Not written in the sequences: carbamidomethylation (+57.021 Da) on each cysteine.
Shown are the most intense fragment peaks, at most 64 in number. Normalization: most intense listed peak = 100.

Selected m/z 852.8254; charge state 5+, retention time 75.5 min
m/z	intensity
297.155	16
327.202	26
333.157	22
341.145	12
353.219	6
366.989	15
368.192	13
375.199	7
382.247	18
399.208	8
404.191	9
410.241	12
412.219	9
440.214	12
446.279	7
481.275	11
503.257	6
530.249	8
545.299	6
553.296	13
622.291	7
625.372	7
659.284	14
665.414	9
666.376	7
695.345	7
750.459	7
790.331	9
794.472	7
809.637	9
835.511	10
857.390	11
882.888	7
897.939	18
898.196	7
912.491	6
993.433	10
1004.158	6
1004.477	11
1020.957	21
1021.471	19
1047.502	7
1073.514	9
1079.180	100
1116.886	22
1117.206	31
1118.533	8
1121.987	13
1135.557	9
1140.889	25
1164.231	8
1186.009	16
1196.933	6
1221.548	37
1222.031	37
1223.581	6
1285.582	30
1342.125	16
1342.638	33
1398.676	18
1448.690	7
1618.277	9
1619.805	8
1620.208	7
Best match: VINFAAGPAALPENVLLKAQSDLYNWRGSGMSVMEMSHR
Conf.: probable, 90%
Competing matches: none
Molecular formula: C187H295N53O55S3
Theoretical neutral mass: 4259.1078 Da
Error: -4.0 ppm
Matched intensity: 57%
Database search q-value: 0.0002
Neutral mass: 4259.091 Da
Matched peaks:
399.208 y3 +SHR
530.249 y4 +M
659.284 y5 +E
790.331 y6 +M
882.888 y15++
1020.957 y17++ +LY
1121.987 y19++ +SD
1186.009 y20++ +Q
1221.548 y21++ +A
1285.582 y22++ +K
857.390 y22+++
1342.125 y23++ +L
1398.676 y24++ +L
1618.277 y28++
1079.180 y28+++
1116.886 y29+++ +L
1164.231 y31+++ +AA
327.202 b3 +VIN
545.299 b5 +FA
912.491 b10
297.155 int(AAGP)
333.157 int(NFA)
341.145 int(PEN)
353.219 int(PAAL)
375.199 int(INF)
404.191 int(NFAA)
440.214 int(PENV)
553.296 int(PENVL)
666.376 int(PENVLL)
1342.638 y23++ isotope

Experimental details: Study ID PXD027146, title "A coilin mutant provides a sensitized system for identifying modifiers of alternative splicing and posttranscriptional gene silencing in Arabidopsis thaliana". Sample origin: Arabidopsis thaliana. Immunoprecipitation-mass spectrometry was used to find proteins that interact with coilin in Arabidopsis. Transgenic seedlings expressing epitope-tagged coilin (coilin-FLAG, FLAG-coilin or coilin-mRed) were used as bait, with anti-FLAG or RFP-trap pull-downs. Conditions of this sample: strain: Col-0; material: seedlings; time: 2 weeks old. The digesting enzyme was trypsin. MS/MS on Q Exactive, fragmentation by HCD.